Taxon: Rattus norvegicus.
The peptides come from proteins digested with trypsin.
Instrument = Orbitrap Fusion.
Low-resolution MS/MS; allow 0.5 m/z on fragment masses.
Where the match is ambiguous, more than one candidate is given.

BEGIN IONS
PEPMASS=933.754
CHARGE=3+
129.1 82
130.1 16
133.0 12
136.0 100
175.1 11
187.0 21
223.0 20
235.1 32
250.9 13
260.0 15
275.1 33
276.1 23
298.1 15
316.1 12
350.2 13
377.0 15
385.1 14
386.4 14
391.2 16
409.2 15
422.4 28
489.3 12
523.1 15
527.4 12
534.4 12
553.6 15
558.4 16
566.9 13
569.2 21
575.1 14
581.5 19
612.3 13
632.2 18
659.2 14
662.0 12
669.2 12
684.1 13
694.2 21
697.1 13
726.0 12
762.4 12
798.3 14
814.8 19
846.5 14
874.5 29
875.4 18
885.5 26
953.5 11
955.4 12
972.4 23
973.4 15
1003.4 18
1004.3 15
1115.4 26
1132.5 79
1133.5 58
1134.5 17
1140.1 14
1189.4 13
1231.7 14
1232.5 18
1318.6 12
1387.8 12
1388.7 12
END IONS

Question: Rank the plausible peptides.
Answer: KIGSMDELEEGESYVC[+57.0215]SSDNFFKK
Confidence: 0.99
Close rivals: nothing close

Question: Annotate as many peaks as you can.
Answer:
ion	m/z
y2	275.1
y3	422.4
y4	569.2
y6	798.3
y7	885.5
y8	972.4
y10	1231.7
b4	386.4
b6	632.2
b8	874.5
b9	1003.4
b12	1318.6
y1-H2O	129.1
b10^2 or y9^2	566.9
b10-NH3 or y9-NH3	1115.4
y9 or b10	1132.5
b11 or b21^2	1189.4
imm. Y	136.0
b8 M+1	875.4
y8 M+1	973.4